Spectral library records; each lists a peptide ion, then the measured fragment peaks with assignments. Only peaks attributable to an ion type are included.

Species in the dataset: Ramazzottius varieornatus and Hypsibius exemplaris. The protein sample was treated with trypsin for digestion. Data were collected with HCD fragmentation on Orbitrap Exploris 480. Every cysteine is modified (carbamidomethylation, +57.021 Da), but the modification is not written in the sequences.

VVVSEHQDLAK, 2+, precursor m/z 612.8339
171.149 (100) (a2), 199.144 (91) (b2), 1026.522 (76) (y9), 927.457 (70) (y8), 513.767 (55) (y9²⁺), 464.232 (28) (y8²⁺), 711.380 (26) (y6), 147.113 (19) (y1), 574.325 (14) (y5), 298.212 (12) (b3),
840.433 (12) (y7), 129.102 (11) (y1-H2O)
Match probability: 99%

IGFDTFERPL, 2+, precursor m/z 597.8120
1081.532 (100) (y9), 877.445 (64) (y7), 762.415 (52) (y6), 661.368 (28) (y5), 1024.508 (22) (y8), 171.113 (19) (b2), 514.300 (18) (y4), 229.155 (14) (y2), 177.102 (13) (internal GF-CO), 263.103 (11) (internal FD),
859.434 (11) (y7-H2O), 385.258 (10) (y3), 205.097 (7) (internal GF), 433.214 (6) (b4), 318.181 (6) (b3), 320.126 (6) (internal GFD), 143.118 (6) (a2), 430.221 (5) (y7-H2O²⁺), 1063.526 (5) (b9), 534.267 (4) (internal TFER),
532.270 (4) (b9²⁺), 966.468 (4) (b8)
Match probability: 99%

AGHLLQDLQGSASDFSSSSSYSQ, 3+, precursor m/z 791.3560
234.109 (100) (y2), 848.464 (35) (b8), 976.524 (32) (b9), 735.379 (25) (b7), 217.081 (25) (y2-NH3), 492.294 (17) (b5), 620.352 (16) (b6), 266.124 (15) (b3), 216.098 (12) (y2-H2O), 368.193 (11) (b7²⁺),
379.210 (11) (b4), 1033.542 (10) (b10), 1191.623 (10) (b12), 697.339 (9) (b14²⁺), 1393.677 (9) (b14), 1120.584 (9) (b11), 814.386 (9) (b16²⁺), 244.091 (8) (internal QD), 551.786 (8) (b11-H2O²⁺), 517.276 (8) (b10²⁺),
397.174 (7) (y3), 466.194 (7) (y4-H2O), 1102.573 (6) (b11-H2O), 251.102 (6) (internal SY), 1173.616 (6) (b12-H2O), 424.736 (5) (b8²⁺), 587.309 (5) (b12-H2O²⁺), 338.134 (5) (internal SSY), 425.169 (5) (internal SSSY)
Match probability: 99%

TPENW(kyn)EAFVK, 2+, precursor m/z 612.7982
562.275 (100) (y9²⁺), 1026.490 (69) (y8), 897.448 (61) (y7), 147.113 (55) (y1), 199.108 (50) (b2), 171.113 (45) (a2), 130.086 (31) (y1-NH3), 129.102 (29) (y1-H2O), 227.103 (28) (internal PE), 246.182 (27) (y2),
783.405 (25) (y6), 464.287 (22) (y4), 393.250 (20) (y3), 593.331 (18) (y5), 1123.538 (16) (y9), 553.761 (13) (y9-NH3²⁺), 1008.482 (11) (y8-H2O), 328.152 (11) (b3), 832.345 (10) (b7), 310.140 (10) (b3-H2O),
341.145 (10) (internal PEN), 979.418 (8) (b8), 880.414 (8) (y7-NH3), 604.289 (7) (parent-NH3²⁺), 603.795 (7) (parent-H2O²⁺), 961.408 (7) (b8-H2O), 442.195 (7) (b4), 531.223 (6) (internal PENW(kyn)), 660.263 (6) (internal PENW(kyn)E), 766.381 (6) (y6-NH3),
305.125 (6) (internal NW(kyn)), 181.097 (6) (b2-H2O)
Match probability: 90%

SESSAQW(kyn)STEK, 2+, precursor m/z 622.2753
1027.468 (100) (y9), 189.087 (90) (a2), 217.081 (83) (b2), 940.437 (35) (y8), 853.413 (28) (y7), 654.313 (27) (y5), 464.234 (20) (y4), 782.364 (20) (y6), 637.286 (14) (y5-NH3), 304.112 (13) (b3),
147.113 (13) (y1), 765.346 (12) (y6-NH3), 286.105 (11) (b3-H2O), 377.205 (9) (y3)
Match probability: 90%